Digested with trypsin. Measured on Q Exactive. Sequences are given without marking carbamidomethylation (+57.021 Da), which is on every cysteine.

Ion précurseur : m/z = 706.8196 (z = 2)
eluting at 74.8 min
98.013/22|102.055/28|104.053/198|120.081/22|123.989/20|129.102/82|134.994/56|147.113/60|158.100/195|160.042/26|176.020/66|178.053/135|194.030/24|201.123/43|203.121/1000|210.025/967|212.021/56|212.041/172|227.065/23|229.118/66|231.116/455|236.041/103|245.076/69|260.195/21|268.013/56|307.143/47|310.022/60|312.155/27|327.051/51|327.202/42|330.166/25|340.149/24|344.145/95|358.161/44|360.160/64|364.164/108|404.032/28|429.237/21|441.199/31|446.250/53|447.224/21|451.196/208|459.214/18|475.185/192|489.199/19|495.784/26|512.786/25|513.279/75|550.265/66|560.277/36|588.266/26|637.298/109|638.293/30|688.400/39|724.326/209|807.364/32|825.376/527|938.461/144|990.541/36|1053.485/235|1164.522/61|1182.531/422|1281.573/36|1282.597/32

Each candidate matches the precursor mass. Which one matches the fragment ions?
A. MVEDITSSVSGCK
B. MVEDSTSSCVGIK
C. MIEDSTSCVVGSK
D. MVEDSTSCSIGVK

(A)
b and y ions matched to peaks: 15 for A, 8 for B, 2 for C and 7 for D.

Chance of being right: 90%
Peak identities: 102.055 [immonium E], 104.053 [immonium M], 129.102 [y1-H2O], 147.113 [y1], 201.123 [VE-CO internal], 203.121 [a2], 227.065 [ED-H2O internal], 229.118 [VE internal], 231.116 [b2], 245.076 [ED internal], 307.143 [y2], 312.155 [DIT-H2O internal], 330.166 [DIT internal], 340.149 [EDI-H2O internal], 344.145 [VED internal], 358.161 [EDI internal], 360.160 [b3], 364.164 [y3], 451.196 [y4], 475.185 [b4], 550.265 [y5], 560.277 [a5], 588.266 [b5], 637.298 [y6], 724.326 [y7], 807.364 [y8-H2O], 825.376 [y8], 938.461 [y9], 1053.485 [y10], 1164.522 [y11-H2O], 1182.531 [y11]